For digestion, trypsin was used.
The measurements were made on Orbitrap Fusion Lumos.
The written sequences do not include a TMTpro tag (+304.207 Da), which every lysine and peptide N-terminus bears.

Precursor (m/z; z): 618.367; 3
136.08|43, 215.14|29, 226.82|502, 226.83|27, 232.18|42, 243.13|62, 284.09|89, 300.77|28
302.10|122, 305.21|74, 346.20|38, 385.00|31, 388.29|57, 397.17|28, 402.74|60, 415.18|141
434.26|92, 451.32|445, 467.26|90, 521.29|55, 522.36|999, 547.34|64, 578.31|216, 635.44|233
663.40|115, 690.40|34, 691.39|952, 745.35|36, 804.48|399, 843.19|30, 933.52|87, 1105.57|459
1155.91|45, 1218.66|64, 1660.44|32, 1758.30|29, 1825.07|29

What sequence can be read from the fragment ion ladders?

A neutral mass of 1852.079 Da follows from the precursor at m/z 618.367 with charge 3+.

The y-ion series, read from the C-terminus, with a start of 19.018 (water plus a proton):
y1 451.32: +432.30 = K(+304.21)
y2 522.36: +71.04 = A
y3 635.44: +113.08 = L/I
Gap from the last y ion to MH+: 1217.65 = residues not identified by this step

b ladder, starting at 1.007 for a proton, read from the N-terminus:
b1 434.26: +433.25 = E with the terminal +304.21
b2 521.29: +87.03 = S
b3 578.31: +57.02 = G
b4 691.39: +113.08 = L/I
b5 804.48: +113.09 = L/I
b6 933.52: +129.04 = tentatively E
b8 1105.57: +172.05 = a gap (could be D + G, in either order)
b9 1218.66: +113.09 = L/I
MH+ - H2O - last b ion: 616.42 = residues not identified by this step

Reading, N- to C-terminus: ESGLL<gap 129.04><gap 172.05>LLAK (unresolved stretches are given as masses). I and L are not distinguished.

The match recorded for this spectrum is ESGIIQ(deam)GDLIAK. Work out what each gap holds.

129.04 = Q(deam) (calculated 129.043)
172.05 = GD (calculated 172.048)
The whole peptide comes to 1852.080 Da, against 1852.079 measured.

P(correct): 0.99
Peak identities:
| m/z | ion |
|---|---|
| 522.36 | y2 |
| 691.39 | b4 |
| 1105.57 | b8 |
| 451.32 | y1 |
| 804.48 | b5 |
| 635.44 | y3 |
| 578.31 | b3 |
| 415.18 | internal-IQ(deam)GD |
| 302.10 | internal-Q(deam)GD |
| 663.40 | a4 |
| 434.26 | b1 |
| 933.52 | b6 |
| 305.21 | tag ion |
| 1218.66 | b9 |
| 243.13 | internal-IQ(deam) |
| 521.29 | b2 |
| 215.14 | internal-IQ(deam)-CO |